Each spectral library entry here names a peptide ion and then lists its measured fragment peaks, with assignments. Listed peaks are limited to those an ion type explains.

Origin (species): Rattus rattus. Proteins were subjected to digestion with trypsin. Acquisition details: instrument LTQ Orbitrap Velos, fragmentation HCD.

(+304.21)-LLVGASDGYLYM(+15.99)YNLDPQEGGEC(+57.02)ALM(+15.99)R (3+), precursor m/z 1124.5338
- [136.076, 100] = Y immonium
- [175.119, 16] = y1
- [198.124, 8] = PQ-CO internal
- [226.118, 33] = PQ internal
- [228.134, 8] = NL internal
- [258.156, 10] = y2-CH4SO
- [278.113, 15] = YN internal
- [283.111, 12] = YM(+15.99)-CO internal
- [305.210, 7] = whole tag
- [311.106, 34] = YM(+15.99) internal
- [322.155, 12] = y2
- [355.161, 16] = PQE internal
- [371.240, 8] = y3-CH4SO
- [390.298, 5] = a1
- [391.198, 5] = YNL internal
- [412.183, 5] = PQEG internal
- [418.293, 65] = b1
- [424.189, 6] = LYM(+15.99) internal
- [425.148, 12] = M(+15.99)YN internal
- [435.238, 9] = y3
- [442.276, 7] = y4-CH4SO
- [503.383, 7] = a2
- [531.377, 58] = b2
- [574.747, 4] = y10-H2O^2
- [600.278, 8] = y11-CH4SO^2
- [602.310, 13] = y5-CH4SO
- [602.449, 7] = a3
- [623.765, 5] = y11-NH3^2
- [630.446, 49] = b3
- [632.276, 16] = y11^2
- [632.778, 16] = y11^2 iso1
- [666.306, 13] = y5
- [687.468, 19] = b4
- [758.505, 24] = b5
- [788.373, 7] = y7-CH4SO
- [845.394, 32] = y8-CH4SO
- [852.369, 6] = y7
- [909.389, 21] = y8
- [960.566, 18] = b7
- [974.435, 22] = y9-CH4SO
- [1017.584, 37] = b8
- [1038.436, 13] = y9
- [1152.649, 10] = a9
- [1180.649, 32] = b9
- [1199.547, 44] = y11-CH4SO
- [1263.548, 15] = y11
- [1293.735, 9] = b10
P(correct): 0.99

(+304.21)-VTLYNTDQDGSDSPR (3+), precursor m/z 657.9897
- [101.071, 5] = Q immonium
- [136.076, 100] = Y immonium
- [175.119, 24] = y1
- [187.144, 5] = TL-CO internal
- [188.103, 4] = NT-CO internal
- [198.087, 6] = NT-H2O internal
- [199.071, 6] = TD-H2O internal
- [215.139, 4] = TL internal
- [216.098, 12] = NT internal
- [217.082, 6] = TD internal
- [244.093, 8] = DQ internal
- [255.145, 18] = y2-NH3
- [272.172, 19] = y2
- [278.113, 14] = YN internal
- [305.209, 12] = whole tag
- [341.193, 11] = y3-H2O
- [359.204, 63] = y3
- [376.283, 11] = a1
- [404.278, 81] = b1
- [422.182, 5] = y8-H2O^2
- [474.230, 15] = y4
- [487.315, 51] = b2-H2O
- [505.325, 59] = b2
- [561.261, 9] = y5
- [590.414, 15] = a3
- [600.272, 9] = y6-H2O
- [600.399, 35] = b3-H2O
- [618.284, 74] = y6
- [618.409, 82] = b3
- [715.300, 8] = y7-H2O
- [716.294, 4] = y7-H2O iso1
- [733.310, 45] = y7
- [753.477, 11] = a4
- [781.472, 35] = b4
- [843.358, 8] = y8-H2O
- [844.346, 28] = y8-NH3
- [861.369, 29] = y8
- [895.515, 23] = b5
- [958.389, 4] = y9-H2O
- [976.396, 19] = y9
- [1077.445, 8] = y10
- [1111.588, 4] = b7
- [1173.469, 4] = y11-H2O
P(correct): 0.99